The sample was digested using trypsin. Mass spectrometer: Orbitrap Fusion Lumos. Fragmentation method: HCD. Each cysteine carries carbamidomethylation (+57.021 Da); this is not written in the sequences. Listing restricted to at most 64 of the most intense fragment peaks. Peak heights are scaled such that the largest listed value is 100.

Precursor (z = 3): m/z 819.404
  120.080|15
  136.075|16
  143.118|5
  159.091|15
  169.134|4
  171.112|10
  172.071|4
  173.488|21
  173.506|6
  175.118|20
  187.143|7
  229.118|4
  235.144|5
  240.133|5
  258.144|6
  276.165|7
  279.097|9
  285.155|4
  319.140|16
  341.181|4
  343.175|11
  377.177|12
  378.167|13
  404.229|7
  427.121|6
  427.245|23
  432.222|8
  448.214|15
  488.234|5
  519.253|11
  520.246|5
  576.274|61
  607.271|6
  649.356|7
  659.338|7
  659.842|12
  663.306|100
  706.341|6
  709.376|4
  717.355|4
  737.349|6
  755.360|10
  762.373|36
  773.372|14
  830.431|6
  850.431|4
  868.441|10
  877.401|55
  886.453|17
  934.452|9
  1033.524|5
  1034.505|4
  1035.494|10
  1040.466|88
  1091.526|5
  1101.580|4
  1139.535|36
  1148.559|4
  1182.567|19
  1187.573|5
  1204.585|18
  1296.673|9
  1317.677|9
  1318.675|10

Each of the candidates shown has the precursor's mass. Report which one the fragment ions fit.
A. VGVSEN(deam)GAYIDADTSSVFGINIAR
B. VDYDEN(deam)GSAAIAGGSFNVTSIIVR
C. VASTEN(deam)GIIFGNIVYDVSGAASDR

The answer is VASTEN(deam)GIIFGNIVYDVSGAASDR, option C. Matched b and y ions by option: 1 for A, 2 for B and 18 for C.

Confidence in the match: highly likely
Peaks accounted for:
| m/z | ion |
|---|---|
| 120.08 | immonium F |
| 136.08 | immonium Y |
| 143.12 | a2 |
| 171.11 | b2 |
| 172.07 | internal-GN |
| 175.12 | y1 |
| 240.13 | b3-H2O |
| 258.14 | b3 |
| 279.10 | internal-YD |
| 285.16 | internal-GNI |
| 319.14 | internal-FGN |
| 341.18 | b4-H2O |
| 377.18 | y3 |
| 378.17 | internal-VYD |
| 432.22 | internal-IFGN |
| 448.21 | y4 |
| 488.23 | b5 |
| 519.25 | y5 |
| 576.27 | y6 |
| 663.31 | y7 |
| 755.36 | b8-H2O |
| 762.37 | y8 |
| 773.37 | b8 |
| 868.44 | b9-H2O |
| 877.40 | y9 |
| 886.45 | b9 |
| 1033.52 | b10 |
| 1040.47 | y10 |
| 1091.53 | y21-NH3²⁺ |
| 1139.54 | y11 |
| 1204.59 | b12 |
| 1317.68 | b13 |
| 1318.68 | b13 13C |